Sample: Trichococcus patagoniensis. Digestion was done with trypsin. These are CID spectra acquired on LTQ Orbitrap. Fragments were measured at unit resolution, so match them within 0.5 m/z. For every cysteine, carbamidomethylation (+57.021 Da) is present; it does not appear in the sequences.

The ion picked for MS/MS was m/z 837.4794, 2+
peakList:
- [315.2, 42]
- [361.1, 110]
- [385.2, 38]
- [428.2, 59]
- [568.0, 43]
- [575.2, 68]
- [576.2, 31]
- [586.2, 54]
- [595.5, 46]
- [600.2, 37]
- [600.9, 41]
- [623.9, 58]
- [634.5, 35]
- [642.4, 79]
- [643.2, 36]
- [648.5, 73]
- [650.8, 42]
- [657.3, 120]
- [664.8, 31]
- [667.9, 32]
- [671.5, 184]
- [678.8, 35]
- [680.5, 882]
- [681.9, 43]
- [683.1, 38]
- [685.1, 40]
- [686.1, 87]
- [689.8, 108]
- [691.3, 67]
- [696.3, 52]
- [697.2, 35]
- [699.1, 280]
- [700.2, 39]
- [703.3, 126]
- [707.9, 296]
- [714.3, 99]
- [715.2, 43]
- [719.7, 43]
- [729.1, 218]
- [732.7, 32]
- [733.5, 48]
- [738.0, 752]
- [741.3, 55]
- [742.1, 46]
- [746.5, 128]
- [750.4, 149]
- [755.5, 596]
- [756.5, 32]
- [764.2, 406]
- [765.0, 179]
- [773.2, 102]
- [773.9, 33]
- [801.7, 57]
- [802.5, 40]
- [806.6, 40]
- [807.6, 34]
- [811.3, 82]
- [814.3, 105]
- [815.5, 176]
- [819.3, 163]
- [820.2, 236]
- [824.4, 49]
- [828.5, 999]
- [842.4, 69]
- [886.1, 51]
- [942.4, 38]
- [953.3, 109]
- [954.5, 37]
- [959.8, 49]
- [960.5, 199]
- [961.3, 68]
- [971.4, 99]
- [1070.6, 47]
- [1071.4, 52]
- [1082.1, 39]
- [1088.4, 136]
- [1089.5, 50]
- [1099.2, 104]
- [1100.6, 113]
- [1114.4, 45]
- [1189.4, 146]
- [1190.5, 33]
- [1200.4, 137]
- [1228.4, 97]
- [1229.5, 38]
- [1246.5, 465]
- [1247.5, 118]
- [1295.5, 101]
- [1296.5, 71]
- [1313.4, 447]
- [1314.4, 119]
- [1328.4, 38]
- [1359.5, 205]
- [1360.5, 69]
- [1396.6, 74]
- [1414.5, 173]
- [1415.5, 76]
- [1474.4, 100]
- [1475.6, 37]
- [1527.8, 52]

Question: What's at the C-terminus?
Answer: K, that is, lysine.

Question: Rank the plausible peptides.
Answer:
* AKDLGTQKEQTITIK [0.99]

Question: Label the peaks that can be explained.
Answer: 361.1 is y3, 568.0 is b6-H2O, 575.2 is y5, 576.2 is y5 isotope, 657.3 is b12(2+), 680.5 is y12(2+), 703.3 is y6, 738.0 is y13(2+), 764.2 is b14(2+), 801.7 is y14(2+), 828.5 is parent-H2O(2+), 842.4 is b8, 942.4 is y8-H2O, 953.3 is b9-H2O, 954.5 is b9-H2O isotope, 960.5 is y8, 961.3 is y8 isotope, 971.4 is b9, 1088.4 is y9, 1089.5 is y9 isotope, 1189.4 is y10, 1190.5 is y10 isotope, 1200.4 is b11, 1228.4 is y11-H2O, 1246.5 is y11, 1247.5 is y11 isotope, 1295.5 is b12-H2O, 1313.4 is b12, 1314.4 is b12 isotope, 1359.5 is y12, 1360.5 is y12 isotope, 1414.5 is b13, 1415.5 is b13 isotope

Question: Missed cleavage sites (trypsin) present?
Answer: After K2 and K8; 2 in total.

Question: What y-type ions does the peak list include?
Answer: y3, y5, y6, y8, y9, y10, y11, y12, y13 and y14.

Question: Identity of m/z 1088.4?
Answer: The peak at m/z 1088.4 belongs to y9, i.e. the last 9 residues (QKEQTITIK), charge 1+.